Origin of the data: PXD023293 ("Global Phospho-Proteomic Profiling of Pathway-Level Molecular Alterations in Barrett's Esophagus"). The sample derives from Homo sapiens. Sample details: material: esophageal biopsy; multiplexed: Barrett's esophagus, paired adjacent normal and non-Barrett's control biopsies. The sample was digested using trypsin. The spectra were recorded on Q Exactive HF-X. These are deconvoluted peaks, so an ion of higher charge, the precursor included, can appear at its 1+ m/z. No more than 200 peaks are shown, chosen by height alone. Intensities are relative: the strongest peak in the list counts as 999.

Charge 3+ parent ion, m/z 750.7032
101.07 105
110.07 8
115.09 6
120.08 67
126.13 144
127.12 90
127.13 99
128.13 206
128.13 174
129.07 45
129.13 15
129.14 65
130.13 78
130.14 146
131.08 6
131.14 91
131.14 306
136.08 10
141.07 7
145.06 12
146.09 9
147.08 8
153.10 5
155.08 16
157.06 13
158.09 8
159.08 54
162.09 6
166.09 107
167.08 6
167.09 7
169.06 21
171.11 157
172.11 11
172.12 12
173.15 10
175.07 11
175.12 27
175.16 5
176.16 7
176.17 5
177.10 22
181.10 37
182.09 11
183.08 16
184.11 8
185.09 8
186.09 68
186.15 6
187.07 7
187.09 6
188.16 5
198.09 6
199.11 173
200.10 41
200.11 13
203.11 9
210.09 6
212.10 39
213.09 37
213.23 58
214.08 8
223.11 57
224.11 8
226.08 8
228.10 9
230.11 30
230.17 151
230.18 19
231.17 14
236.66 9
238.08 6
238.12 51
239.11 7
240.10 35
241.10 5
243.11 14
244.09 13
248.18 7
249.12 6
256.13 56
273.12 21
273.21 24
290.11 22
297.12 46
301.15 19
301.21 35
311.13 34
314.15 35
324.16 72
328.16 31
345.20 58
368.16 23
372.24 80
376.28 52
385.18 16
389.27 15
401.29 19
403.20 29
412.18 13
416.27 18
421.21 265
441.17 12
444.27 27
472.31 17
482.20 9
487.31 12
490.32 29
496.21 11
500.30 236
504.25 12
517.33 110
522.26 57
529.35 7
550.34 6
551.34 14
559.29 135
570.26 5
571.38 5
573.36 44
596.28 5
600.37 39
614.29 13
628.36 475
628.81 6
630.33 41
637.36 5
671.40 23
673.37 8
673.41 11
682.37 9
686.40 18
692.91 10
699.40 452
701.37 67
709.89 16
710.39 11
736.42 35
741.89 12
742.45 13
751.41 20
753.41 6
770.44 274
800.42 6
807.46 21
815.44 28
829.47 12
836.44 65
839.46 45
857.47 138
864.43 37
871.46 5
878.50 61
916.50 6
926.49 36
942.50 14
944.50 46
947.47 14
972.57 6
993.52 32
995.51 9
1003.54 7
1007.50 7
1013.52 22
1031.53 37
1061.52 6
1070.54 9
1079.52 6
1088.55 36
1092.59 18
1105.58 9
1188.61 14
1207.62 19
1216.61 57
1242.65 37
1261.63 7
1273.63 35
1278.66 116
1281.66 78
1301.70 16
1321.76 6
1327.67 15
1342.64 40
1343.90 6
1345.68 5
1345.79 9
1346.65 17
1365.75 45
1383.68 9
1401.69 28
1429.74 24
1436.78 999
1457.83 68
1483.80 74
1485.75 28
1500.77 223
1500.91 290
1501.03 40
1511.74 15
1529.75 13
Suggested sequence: (tmt)-AAQQAASSSGQGQQAQTPTGF (0.99)
Precursor error: +0.1 ppm | Cleavages seen: 19 of 20 | Source protein: Isoform 3 of Casein kinase I isoform alpha (CSNK1A1, P48729-3) | Position in protein: 305-325 | Observed mass: 2249.088 Da
Fragment matches: 166.09: y1 | 223.11: y2 | 324.16: y3 | 421.21: y4 | 522.26: y5 | 301.21: b1 | 372.24: b2 | 500.30: b3 | 628.36: b4 | 699.40: b5 | 770.44: b6 | 857.47: b7 | 944.50: b8 | 1031.53: b9 | 1088.55: b10 | 1216.61: b11 | 1273.63: b12 | 1401.69: b13 | 1529.75: b14 | 403.20: y4-18 | 504.25: y5-18 | 682.37: b5-17 | 753.41: b6-17 | 839.46: b7-18 | 926.49: b8-18 | 1013.52: b9-18 | 1070.54: b10-18 | 1383.68: b13-18 | 1511.74: b14-18 | 273.21: a1 | 472.31: a3 | 600.37: a4 | 671.40: a5 | 742.45: a6 | 829.47: a7 | 916.50: a8 | 1003.54: a9 | 1188.61: a11 | 212.10: internal-AAS-18 | 230.11: internal-AAS | 243.11: internal-GQG | 273.12: internal-SGQ | 301.15: internal-AQT | 314.15: internal-QGQ | 328.16: internal-AQQ | 385.18: internal-GQQA | 101.07: Q immonium | 120.08: F immonium | 230.17: whole tag | 126.13: reporter ion | 127.12: reporter ion | 127.13: reporter ion | 128.13: reporter ion | 128.13: reporter ion | 129.13: reporter ion | 129.14: reporter ion | 130.13: reporter ion | 130.14: reporter ion | 131.14: reporter ion | 131.14: reporter ion | 167.09: y1 iso1 | 224.11: y2 iso1 | 231.17: whole tag iso1